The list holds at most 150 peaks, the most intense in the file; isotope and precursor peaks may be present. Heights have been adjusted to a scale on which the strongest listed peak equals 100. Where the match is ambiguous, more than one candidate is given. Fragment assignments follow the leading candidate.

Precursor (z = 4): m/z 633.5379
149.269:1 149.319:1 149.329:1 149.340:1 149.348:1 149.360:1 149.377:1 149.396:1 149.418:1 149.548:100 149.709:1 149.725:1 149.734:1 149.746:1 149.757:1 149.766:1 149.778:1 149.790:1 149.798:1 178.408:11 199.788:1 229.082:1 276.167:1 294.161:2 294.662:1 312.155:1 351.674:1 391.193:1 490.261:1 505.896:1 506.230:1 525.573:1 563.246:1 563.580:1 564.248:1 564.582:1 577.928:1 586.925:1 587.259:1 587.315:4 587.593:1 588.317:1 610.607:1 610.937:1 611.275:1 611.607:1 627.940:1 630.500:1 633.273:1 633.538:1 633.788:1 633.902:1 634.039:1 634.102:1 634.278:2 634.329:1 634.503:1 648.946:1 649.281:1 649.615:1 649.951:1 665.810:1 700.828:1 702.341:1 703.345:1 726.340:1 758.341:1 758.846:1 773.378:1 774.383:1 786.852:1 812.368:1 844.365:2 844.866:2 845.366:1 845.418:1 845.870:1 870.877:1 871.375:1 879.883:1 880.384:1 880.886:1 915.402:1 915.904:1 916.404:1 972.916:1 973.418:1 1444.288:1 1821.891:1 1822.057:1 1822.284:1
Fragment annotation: y2 = 276.167, y3 = 391.193, y4 = 490.261, y5 = 587.315, y5++ = 294.161, y6 = 702.341, y6++ = 351.674, y7 = 773.378, b13++ = 700.828, b14++ = 758.341, b14+++ = 505.896, b15++ = 786.852, b16++ = 844.365, b16+++ = 563.246, b17++ = 879.883, b17+++ = 586.925, b18++ = 915.402, b18+++ = 610.607, b19++ = 972.916, b19+++ = 648.946, b17-H2O++ = 870.877, p++++ = 633.538, y5++ isotope = 294.662, b14+++ isotope = 506.230, b16+++ isotope = 563.580, b17+++ isotope = 587.259, b17+++ 2nd isotope = 587.593, y5 isotope = 588.317, b18+++ isotope = 610.937, b18+++ 2nd isotope = 611.275, b18+++ 3rd isotope = 611.607, p++++ isotope = 633.788, p++++ 2nd isotope = 634.039, b19+++ isotope = 649.281, b19+++ 2nd isotope = 649.615, b19+++ 3rd isotope = 649.951, y6 isotope = 703.345, b14++ isotope = 758.846, y7 isotope = 774.383, b16++ isotope = 844.866, b16++ 2nd isotope = 845.366, b16++ 3rd isotope = 845.870, b17-H2O++ isotope = 871.375, b17++ isotope = 880.384, b17++ 2nd isotope = 880.886, b18++ isotope = 915.904, b18++ 2nd isotope = 916.404, b19++ isotope = 973.418
ID: HM[Oxidation]NHSEPRPGLGADGDAADPVDTR
Reliability: toss-up
Precursor neutral mass: 2530.122 Da

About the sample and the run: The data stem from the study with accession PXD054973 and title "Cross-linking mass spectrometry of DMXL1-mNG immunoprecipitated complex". Sampled organism(s): Homo sapiens. Proteins were subjected to digestion with trypsin. Acquisition: HCD on Orbitrap Fusion Lumos.